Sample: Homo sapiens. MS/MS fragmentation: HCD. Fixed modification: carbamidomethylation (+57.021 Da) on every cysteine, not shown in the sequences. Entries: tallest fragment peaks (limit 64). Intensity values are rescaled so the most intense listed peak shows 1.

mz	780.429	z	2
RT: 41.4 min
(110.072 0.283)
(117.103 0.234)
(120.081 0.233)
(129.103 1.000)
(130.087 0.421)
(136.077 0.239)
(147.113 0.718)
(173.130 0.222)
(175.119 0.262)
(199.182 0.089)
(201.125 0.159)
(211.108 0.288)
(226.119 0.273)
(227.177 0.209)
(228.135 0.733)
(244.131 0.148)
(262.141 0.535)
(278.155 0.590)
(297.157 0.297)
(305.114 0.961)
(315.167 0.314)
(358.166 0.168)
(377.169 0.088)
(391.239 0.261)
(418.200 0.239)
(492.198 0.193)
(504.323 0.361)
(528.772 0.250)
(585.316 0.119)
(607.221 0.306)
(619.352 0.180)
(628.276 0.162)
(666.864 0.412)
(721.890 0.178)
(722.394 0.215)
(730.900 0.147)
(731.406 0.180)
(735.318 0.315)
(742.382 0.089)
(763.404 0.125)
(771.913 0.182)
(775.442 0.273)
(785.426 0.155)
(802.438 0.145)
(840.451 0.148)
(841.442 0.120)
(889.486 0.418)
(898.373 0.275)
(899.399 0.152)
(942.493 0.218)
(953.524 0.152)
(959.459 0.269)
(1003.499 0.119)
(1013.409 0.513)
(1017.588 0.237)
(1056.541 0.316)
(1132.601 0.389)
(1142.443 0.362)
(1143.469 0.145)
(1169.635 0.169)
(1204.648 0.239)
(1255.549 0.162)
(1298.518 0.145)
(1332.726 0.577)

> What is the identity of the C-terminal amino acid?
That is lysine (K).

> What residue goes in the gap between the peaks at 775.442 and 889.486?
The spacing of 114.044 matches asparagine (N), whose residue mass is 114.043.

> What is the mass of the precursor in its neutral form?
The value is 1558.843 Da, the product of (m/z − 1.00728) and 2.

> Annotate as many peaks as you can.
y1-H2O at 129.103; y1-NH3 at 130.087; y1 at 147.113; int. SL-CO at 173.130; int. LL-CO at 199.182; int. SL at 201.125; b2-NH3 at 211.108; int. LL at 227.177; b2 at 228.135; int. DK at 244.131; y2 at 278.155; b3-H2O at 297.157; b3 at 315.167; y3 at 391.239; y4 at 504.323; b10++ at 528.772; b11++ at 585.316; y5 at 619.352; y12++ at 666.864; y13-H2O++ at 721.890; y13-NH3++ at 722.394; y13++ at 730.900; y13++ 13C at 731.406; prec-NH3++ at 771.913; y7 at 775.442; b7 at 785.426; y8 at 889.486; y9 at 1017.588; b10 at 1056.541; y10 at 1132.601; b11 at 1169.635; y12 at 1332.726

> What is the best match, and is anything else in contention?
VQSLDKNGVDLLMK, confident

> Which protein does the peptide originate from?
Actin-related protein 2/3 complex subunit 5 (ARPC5, O15511), residues 95 to 108.